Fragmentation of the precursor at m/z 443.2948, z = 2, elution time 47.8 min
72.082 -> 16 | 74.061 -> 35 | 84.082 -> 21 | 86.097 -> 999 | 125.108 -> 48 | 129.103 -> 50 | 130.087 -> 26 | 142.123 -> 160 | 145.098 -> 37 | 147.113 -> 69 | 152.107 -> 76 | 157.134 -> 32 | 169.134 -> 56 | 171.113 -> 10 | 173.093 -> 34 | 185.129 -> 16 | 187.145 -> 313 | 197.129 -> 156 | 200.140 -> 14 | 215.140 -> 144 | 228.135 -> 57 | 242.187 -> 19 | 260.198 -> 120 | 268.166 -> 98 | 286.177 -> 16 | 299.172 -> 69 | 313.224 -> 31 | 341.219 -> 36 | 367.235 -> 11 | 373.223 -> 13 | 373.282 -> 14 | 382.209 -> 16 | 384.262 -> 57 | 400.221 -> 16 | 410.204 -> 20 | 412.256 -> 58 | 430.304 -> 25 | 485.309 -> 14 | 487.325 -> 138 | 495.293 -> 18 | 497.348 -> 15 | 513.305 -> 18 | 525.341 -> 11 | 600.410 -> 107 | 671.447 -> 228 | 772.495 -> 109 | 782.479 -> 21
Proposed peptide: LTALGGILK, 99%
Mods: none; Molecular formula: C41H76N10O11; Calculated monoisotopic mass: 884.5695 Da; Precursor error: +6.3 ppm; Neutral mass: 884.575 Da; Termini: one end was not made by the enzyme; Residues whose order the peaks leave open: none
Identified fragments:
74.06  imm. T
84.08  imm. K-NH3
86.10  imm. L/I
129.10  y1-H2O+
130.09  y1-NH3+
145.10  internal TA-CO
147.11  y1+
157.13  internal AL-CO
171.11  internal LG
173.09  internal TA
185.13  internal AL
187.15  a2+
197.13  b2-H2O+
215.14  b2+
228.14  internal LGG
242.19  y2-H2O+
260.20  y2+
268.17  b3-H2O+
286.18  b3+
299.17  internal ALGG
341.22  internal LGGI
373.28  y3+
430.30  y4+
485.31  a6+
487.33  y5+
495.29  b6-H2O+
513.31  b6+
600.41  y6+
671.45  y7+
772.50  y8+

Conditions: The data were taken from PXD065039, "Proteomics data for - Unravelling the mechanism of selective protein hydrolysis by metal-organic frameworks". Source organism: Bos taurus. The study asks how the zirconium metal-organic framework UiO-66 selectively hydrolyses whole proteins. Purified proteins (bovine cytochrome c and hemoglobin, horse myoglobin) were incubated with UiO-66 and the resulting peptides were analysed by LC-MS/MS and compared with molecular docking to find the cleavage sites. Sample conditions: material: purified myoglobin; treatment: UiO-66 hydrolysis. The protease here was trypsin. The peptides were measured on Q Exactive HF.